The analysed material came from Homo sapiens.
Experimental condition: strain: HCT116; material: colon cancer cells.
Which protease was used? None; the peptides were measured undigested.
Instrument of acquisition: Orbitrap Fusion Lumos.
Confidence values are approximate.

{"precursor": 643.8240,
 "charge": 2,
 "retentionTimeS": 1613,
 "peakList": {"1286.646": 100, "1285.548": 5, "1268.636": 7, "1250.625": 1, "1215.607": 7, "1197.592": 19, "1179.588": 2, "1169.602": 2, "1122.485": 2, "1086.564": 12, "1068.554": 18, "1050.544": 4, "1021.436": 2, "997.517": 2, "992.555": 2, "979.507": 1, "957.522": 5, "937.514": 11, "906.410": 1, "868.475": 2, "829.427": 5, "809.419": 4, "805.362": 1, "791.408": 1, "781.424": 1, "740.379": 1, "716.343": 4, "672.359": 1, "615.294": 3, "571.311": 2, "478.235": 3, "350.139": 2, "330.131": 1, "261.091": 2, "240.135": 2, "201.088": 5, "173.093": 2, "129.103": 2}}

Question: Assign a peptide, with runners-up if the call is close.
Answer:
- AEEKLTHKMEA (99%)

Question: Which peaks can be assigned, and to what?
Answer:
- p, 1286.646
- b10, 1197.592
- b9, 1068.554
- y9, 1086.564
- b8, 937.514
- y10, 1215.607
- y8, 957.522
- b2, 201.088
- y7, 829.427
- b9-H2O, 1050.544
- y6, 716.343
- b7, 809.419
- y4, 478.235
- y5, 615.294
- a10, 1169.602
- b5, 571.311
- a2, 173.093
- y3, 350.139
- int ME, 261.091
- b10-H2O, 1179.588
- b6, 672.359
- a7, 781.424
- b7-H2O, 791.408
- b3, 330.131
Probable co-eluting peptide: YTDTHDNTRY/2 at m/z 643.28, with y6 805.362, y7 906.410, y8 1021.436, y9 1122.485